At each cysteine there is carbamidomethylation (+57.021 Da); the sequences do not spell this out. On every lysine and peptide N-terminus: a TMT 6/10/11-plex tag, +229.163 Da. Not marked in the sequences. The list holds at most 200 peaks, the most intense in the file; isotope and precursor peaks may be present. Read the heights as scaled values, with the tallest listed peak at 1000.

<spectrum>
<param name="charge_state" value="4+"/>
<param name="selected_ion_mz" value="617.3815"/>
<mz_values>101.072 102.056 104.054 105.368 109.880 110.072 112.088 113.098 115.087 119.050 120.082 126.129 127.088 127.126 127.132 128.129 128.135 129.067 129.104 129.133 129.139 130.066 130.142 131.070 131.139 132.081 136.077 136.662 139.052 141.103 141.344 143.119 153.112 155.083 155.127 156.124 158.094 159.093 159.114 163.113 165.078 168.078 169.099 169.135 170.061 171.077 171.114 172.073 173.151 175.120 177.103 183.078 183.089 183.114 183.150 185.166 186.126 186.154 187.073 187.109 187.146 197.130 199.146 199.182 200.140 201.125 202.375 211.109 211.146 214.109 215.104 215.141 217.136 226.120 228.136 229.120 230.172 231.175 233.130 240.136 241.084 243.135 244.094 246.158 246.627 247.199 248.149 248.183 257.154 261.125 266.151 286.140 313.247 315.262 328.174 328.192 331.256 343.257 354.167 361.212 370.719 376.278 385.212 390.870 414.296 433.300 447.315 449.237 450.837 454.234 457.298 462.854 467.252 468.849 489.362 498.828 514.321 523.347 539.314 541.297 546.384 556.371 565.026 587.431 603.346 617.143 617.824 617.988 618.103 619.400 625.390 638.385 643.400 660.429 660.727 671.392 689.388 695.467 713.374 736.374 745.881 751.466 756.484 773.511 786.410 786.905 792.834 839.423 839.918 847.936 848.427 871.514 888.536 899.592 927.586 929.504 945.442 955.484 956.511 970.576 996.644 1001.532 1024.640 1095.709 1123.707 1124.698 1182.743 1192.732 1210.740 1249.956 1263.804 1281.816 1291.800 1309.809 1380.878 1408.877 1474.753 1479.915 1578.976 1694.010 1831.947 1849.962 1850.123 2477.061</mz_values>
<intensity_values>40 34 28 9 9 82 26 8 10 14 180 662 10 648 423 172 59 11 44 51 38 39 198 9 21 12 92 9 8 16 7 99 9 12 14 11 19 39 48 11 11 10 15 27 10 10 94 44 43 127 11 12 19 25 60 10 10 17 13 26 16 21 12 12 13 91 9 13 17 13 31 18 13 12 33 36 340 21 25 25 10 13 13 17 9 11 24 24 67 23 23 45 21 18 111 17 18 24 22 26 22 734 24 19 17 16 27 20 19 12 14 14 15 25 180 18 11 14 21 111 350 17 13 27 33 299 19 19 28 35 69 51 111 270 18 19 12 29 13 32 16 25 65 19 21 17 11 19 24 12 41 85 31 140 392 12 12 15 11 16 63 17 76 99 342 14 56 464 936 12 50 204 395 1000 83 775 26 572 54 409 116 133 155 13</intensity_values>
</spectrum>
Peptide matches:
1. KGPWPVSVVAVDLNGLK - high, 99%
Mods: only the fixed ones
Matched intensity: 75%
Backbone bonds with an ion: 14 of 16
Protein match: Diguanylate cyclase (H16_A0969, Q0KD09)
Protein positions: 366-382
Observed mass: 2465.497 Da
Stretches of unproven order: G2-W4
Peak labels: 1309.809 b8 | 1210.740 b7 | 1408.877 b9 | 376.278 y1 | 126.129 reporter ion | 127.126 reporter ion | 1479.915 b10 | 1192.732 b7-H2O | 127.132 reporter ion | 1694.010 b12 | 1291.800 b8-H2O | 927.586 b4 | 546.384 y3 | 1123.707 b6 | 230.172 tag ion | 660.429 y4 | 1281.816 a8 | 130.142 reporter ion | 489.362 y2 | 128.129 reporter ion | 899.592 a4 | 643.400 y4-NH3 | 1095.709 a6 | 143.119 VA-CO internal | 171.114 VA internal | 201.125 DL-CO internal | 871.514 y6-NH3 | 1380.878 a9 | 1024.640 b5 | 756.484 y5-NH3 | 996.644 a5 | 128.135 reporter ion | 1182.743 a7 | 1578.976 b11 | 129.133 reporter ion | 159.114 VS-CO internal | 286.140 AVD internal | 172.073 NG internal | 159.093 immonium W | 129.139 reporter ion | 229.120 DL internal | 228.136 LN internal | 215.104 VD internal | 888.536 y6 | 587.431 b1 | 169.135 PV-CO internal | 187.109 VS internal | 385.212 VAVD internal | 197.130 PV internal | 231.175 tag ion 13C | 131.139 reporter ion | 773.511 y5 | 970.576 y7-NH3 | 169.099 VS-H2O internal | 200.140 LN-CO internal | 155.083 GP internal | 199.146 VV internal | 127.088 GP-CO internal

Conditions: Material from Cupriavidus necator H16 was analysed. Conditions of this sample: strain: H16; material: cells. Cleaved with trypsin. Data acquired on Q Exactive. These are deconvoluted peaks, so an ion of higher charge, the precursor included, can appear at its 1+ m/z.